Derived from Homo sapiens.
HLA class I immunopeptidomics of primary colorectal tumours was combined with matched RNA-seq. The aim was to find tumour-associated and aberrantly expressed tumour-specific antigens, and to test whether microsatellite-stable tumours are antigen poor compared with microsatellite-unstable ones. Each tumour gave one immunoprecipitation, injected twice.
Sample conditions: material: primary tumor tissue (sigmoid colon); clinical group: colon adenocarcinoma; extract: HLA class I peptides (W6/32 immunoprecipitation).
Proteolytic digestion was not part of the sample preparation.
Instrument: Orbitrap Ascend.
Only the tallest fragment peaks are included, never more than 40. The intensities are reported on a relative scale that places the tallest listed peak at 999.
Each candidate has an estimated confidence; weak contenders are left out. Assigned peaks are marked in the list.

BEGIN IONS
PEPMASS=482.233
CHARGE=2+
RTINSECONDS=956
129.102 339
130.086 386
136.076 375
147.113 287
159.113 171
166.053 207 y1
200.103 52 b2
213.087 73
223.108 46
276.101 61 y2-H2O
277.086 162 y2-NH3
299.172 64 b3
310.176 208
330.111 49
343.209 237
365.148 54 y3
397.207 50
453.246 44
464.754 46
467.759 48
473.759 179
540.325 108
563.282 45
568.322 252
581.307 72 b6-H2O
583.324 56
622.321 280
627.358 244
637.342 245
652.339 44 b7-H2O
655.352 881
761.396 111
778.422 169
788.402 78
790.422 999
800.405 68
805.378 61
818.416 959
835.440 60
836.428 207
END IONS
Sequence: QAVQATAQM(+15.99)
Est. probability: 90%
Modified residues: oxidation on M9
Calculated mass: 962.4491 Da
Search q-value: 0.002
Stretches of unproven order: Q1-A2, Q4-T6, A7-Q8